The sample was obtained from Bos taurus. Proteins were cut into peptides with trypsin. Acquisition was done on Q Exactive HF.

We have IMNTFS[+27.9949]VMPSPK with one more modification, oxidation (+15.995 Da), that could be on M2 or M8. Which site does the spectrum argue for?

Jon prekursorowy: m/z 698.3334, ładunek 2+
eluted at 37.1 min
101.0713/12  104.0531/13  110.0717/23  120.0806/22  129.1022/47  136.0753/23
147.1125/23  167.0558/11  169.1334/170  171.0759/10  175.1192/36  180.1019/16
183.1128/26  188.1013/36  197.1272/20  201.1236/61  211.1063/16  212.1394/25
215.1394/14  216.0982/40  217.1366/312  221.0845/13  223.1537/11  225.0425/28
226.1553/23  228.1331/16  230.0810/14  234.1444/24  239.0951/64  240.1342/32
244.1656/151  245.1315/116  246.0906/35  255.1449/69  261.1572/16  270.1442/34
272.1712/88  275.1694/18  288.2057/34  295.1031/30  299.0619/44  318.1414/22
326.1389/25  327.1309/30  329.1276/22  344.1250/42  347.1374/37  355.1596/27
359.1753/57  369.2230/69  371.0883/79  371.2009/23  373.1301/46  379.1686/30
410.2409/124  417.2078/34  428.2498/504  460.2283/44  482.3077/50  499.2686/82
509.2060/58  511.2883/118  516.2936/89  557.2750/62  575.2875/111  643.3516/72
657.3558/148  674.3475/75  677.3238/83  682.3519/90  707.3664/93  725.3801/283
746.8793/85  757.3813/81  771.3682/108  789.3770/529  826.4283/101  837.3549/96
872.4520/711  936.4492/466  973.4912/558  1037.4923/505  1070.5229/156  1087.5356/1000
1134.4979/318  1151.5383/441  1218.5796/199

M8 is the site: IMNTFS[+27.9949]VM[+15.9949]PSPK. Ion evidence (y_7 at 789.3770, y_8 at 936.4492 and y_9 at 1037.4923) fits M8, not M2.

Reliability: 0.90
Peaks accounted for: 104.0531 imm(M) | 120.0806 imm(F) | 129.1022 y_1-H2O | 147.1125 y_1 | 188.1013 internal-NT-CO | 216.0982 internal-NT | 217.1366 a_2 | 226.1553 y_2-H2O | 244.1656 y_2 | 245.1315 b_2 | 246.0906 internal-MN | 329.1276 internal-MNT-H2O | 347.1374 internal-MNT | 359.1753 b_3 | 410.2409 y_4-H2O | 428.2498 y_4 | 460.2283 b_4 | 509.2060 internal-FS[+27.9949]VM[+15.9949] | 511.2883 y_5-CH4SO | 557.2750 y_5-H2O | 575.2875 y_5 | 674.3475 y_6 | 725.3801 y_7-CH4SO | 771.3682 y_7-H2O | 789.3770 y_7 | 872.4520 y_8-CH4SO | 936.4492 y_8 | 973.4912 y_9-CH4SO | 1037.4923 y_9 | 1087.5356 y_10-CH4SO | 1134.4979 b_10-H2O | 1151.5383 y_10 | 1218.5796 y_11-CH4SO